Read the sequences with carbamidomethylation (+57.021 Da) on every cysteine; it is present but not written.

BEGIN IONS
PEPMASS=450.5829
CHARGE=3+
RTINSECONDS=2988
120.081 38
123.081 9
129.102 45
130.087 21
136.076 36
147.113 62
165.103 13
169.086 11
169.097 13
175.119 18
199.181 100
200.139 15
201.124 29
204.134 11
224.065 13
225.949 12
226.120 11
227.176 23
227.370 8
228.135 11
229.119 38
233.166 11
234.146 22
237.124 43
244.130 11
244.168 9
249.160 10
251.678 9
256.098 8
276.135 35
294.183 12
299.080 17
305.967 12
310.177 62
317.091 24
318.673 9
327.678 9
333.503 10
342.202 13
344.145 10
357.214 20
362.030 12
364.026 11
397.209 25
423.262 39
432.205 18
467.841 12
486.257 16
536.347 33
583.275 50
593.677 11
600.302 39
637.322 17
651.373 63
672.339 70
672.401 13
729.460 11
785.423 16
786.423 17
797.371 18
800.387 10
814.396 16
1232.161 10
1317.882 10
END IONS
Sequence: KDLENVDILYK
Confidence: 0.99
Bond coverage: 9 of 10
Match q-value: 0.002
Protein: Structural maintenance of chromosomes protein (PBANKA_1108700, A0A509ALR5)
Protein positions: 1040-1050
Neutral mass: 1348.727 Da
Residues the ladder does not order: K1-D2
Peaks accounted for:
129.102: y_1-H2O
130.087: y_1-NH3
136.076: Y immonium
147.113: y_1
226.120: b_2-H2O
244.130: b_2
310.177: y_2
342.202: int DIL
357.214: b_3
423.262: y_3
486.257: b_4
536.347: y_4
583.275: b_5-NH3
600.302: b_5
651.373: y_5
797.371: b_7-NH3
814.396: b_7

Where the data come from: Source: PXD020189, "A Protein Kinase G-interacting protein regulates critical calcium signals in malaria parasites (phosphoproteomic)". Sample species: Plasmodium berghei ANKA. Digestion of the proteins employed trypsin. MS/MS acquired on Orbitrap Fusion Lumos.